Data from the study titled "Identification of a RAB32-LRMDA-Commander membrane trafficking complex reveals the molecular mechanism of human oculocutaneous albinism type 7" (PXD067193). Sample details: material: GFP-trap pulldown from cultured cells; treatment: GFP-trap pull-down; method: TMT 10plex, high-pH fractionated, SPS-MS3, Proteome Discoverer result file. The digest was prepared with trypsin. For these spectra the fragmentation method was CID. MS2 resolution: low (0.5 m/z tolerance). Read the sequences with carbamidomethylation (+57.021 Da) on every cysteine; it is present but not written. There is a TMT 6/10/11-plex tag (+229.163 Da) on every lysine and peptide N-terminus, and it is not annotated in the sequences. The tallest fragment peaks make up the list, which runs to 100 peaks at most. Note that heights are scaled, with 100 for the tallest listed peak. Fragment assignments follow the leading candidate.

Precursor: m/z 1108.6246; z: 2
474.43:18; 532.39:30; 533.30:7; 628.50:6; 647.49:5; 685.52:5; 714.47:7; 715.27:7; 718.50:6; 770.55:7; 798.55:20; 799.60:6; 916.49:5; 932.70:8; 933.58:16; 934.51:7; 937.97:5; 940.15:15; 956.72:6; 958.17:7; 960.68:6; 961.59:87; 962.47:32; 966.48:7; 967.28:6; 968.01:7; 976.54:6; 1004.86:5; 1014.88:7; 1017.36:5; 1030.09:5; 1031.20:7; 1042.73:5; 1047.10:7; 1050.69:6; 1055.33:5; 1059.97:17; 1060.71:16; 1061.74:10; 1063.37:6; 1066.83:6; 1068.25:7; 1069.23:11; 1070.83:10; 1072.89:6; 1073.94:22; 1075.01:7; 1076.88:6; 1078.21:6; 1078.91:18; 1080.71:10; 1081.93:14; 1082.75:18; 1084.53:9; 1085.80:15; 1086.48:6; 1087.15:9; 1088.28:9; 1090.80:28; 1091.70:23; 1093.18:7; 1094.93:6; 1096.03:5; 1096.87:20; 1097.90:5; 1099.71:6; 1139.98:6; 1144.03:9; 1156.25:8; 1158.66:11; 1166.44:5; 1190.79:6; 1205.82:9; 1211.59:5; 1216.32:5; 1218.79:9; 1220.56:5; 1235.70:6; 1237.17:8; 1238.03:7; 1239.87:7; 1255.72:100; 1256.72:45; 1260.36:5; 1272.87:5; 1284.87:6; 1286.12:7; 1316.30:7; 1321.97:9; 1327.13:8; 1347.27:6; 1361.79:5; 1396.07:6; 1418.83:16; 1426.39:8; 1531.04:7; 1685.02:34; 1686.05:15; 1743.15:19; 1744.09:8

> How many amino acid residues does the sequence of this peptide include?
Peptide length = 16 residues.

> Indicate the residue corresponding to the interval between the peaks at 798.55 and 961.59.
Measured gap 163.04 versus residue mass 163.06: a match to tyrosine (Y).

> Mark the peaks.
{"532.39": "y(3)", "647.49": "y(4)", "718.50": "y(5)", "932.70": "y(7)", "1158.66": "y(9)", "1255.72": "y(10)", "628.50": "y(10)++", "1418.83": "y(11)", "1743.15": "y(14)", "474.43": "b(2)", "685.52": "b(4)", "798.55": "b(5)", "961.59": "b(6)", "1284.87": "b(9)", "1685.02": "b(13)", "770.55": "a(5)", "933.58": "a(6)", "1099.71": "p-H2O++", "533.30": "y(3) iso1", "799.60": "b(5) iso1", "962.47": "b(6) iso1", "1256.72": "y(10) iso1", "1686.05": "b(13) iso1", "1744.09": "y(14) iso1"}

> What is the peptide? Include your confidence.
LMPNLYPPETIADGVK
Probability correct: 99%
Runners-up: none

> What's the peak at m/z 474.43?
At m/z 474.43: b(2), corresponding to the first 2 residues (LM), charge 1+.